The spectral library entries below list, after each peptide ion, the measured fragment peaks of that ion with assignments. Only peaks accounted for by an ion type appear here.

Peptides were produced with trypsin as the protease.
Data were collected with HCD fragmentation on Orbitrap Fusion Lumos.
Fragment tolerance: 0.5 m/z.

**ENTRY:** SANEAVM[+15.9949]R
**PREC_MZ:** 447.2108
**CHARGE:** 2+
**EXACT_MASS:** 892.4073
# m/z  Height  label
806.34  5  y7
789.38  5  y7-NH3
736.38  36  y6 M+1
735.38  77  y6
718.37  31  y6-NH3
622.33  19  y5 M+1
621.35  50  y5
603.33  13  y5-H2O
493.24  21  y4 M+1
492.28  100  y4
438.09  8  parent-H2O++
422.20  12  y3 M+1
421.23  56  y3
402.25  7  b4
385.21  8  b4-NH3
374.28  5  a4
322.23  24  y2
273.14  8  b3
175.09  13  y1
159.03  45  b2
$$$$
Confidence: 0.99

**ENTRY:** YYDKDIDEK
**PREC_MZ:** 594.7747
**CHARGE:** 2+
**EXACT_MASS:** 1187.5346
# m/z  Height  label
1042.42  8  b8
1026.51  23  y8 M+1
1025.52  37  y8
914.44  23  b7 M+1
913.46  50  b7
896.36  6  b7-NH3
863.45  39  y7 M+1
862.45  100  y7
845.45  11  y7-NH3
844.41  9  y7-H2O
798.52  12  b6
748.37  12  y6 M+1
747.43  24  y6
685.39  22  b5
667.33  8  b5-H2O
620.27  9  y5 M+1
619.34  26  y5
585.99  27  parent-H2O++
570.21  9  b4
513.46  43  y8++
505.19  7  y4 M+1
504.32  17  y4
442.24  12  b3
431.77  9  y7++
391.27  13  y3
374.25  9  y3-NH3 or y6++
327.20  14  b2
299.13  82  a2
276.20  47  y2
258.15  48  y2-H2O
$$$$
Confidence: 0.99

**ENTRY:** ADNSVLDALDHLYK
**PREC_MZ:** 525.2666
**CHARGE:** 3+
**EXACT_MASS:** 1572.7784
# m/z  Height  label
1187.64  9  y10 M+1
1186.62  11  y10
1088.57  57  y9 M+1
1087.62  86  y9
1069.61  7  y9-H2O
975.53  60  y8 M+1
974.59  100  y8
956.55  7  y8-H2O
860.54  24  y7 M+1
859.57  45  y7
789.52  15  y6 M+1
788.54  33  y6
752.17  15  y13++
694.65  17  y12++
676.45  16  y5 M+1
675.44  35  y5
637.66  27  y11++
594.13  22  y10++
561.41  8  y4 M+1
560.43  25  y4
544.39  41  y9++
487.94  33  y8++
430.50  21  y7++
423.38  10  y3
388.28  9  b4
371.25  17  b4-NH3
370.25  12  b4-H2O
310.28  21  y2
301.27  27  b3
283.28  15  b3-H2O
187.21  43  b2
159.21  43  a2
$$$$
Confidence: 0.99

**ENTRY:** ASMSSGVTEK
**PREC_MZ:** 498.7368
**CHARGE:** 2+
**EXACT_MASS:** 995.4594
# m/z  Height  label
926.52  8  y9 M+1
925.52  12  y9
907.43  3  y9-H2O
839.42  24  y8 M+1
838.45  41  y8
820.36  5  y8-H2O
708.38  40  y7 M+1
707.43  100  y7
689.42  6  y7-H2O
621.37  13  y6 M+1
620.43  36  y6
534.40  5  y5 M+1
533.37  14  y5
489.96  10  parent-H2O++
476.32  4  y4
377.24  19  b4 or y3
276.14  3  y2
272.16  8  b3-H2O
159.13  11  b2
$$$$
Confidence: 0.99

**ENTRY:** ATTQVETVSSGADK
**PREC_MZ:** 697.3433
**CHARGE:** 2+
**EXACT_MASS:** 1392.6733
# m/z  Height  label
1121.60  7  y11 M+1
1120.58  25  y11
1103.56  12  y11-NH3
993.51  35  y10 M+1
992.57  77  y10
894.46  36  y9 M+1
893.49  100  y9
875.40  18  y9-H2O
765.44  24  y8 M+1
764.48  40  y8
713.38  11  b7-H2O
664.41  7  y7 M+1
663.39  26  y7
630.37  8  b6
565.33  17  y6 M+1
564.32  50  y6
502.21  8  b5 M+1
501.30  23  b5
477.26  19  y5
473.26  7  a5
403.23  8  b4 M+1
402.24  41  b4
390.18  17  y4
384.24  13  b4-H2O
374.27  7  a4
315.18  7  y3-H2O
262.12  9  y2
256.18  17  b3-H2O
$$$$
Confidence: 0.99

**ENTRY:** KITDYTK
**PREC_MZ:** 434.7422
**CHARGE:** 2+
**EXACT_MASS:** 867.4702
# m/z  Height  label
741.39  33  y6 M+1
740.45  71  y6
722.42  12  b6
704.39  7  b6-H2O
628.36  37  y5 M+1
627.35  100  y5
609.33  9  y5-H2O
604.36  7  b5-NH3
593.37  5  a5
527.29  4  y4 M+1
526.29  11  y4
458.32  9  b4
441.27  10  b4-NH3
412.27  8  y3 M+1
411.28  32  y3
393.31  4  y3-H2O
248.19  21  y2
230.18  7  y2-H2O
225.17  7  b2-NH3
224.24  5  b2-H2O
214.22  5  a2
$$$$
Confidence: 0.99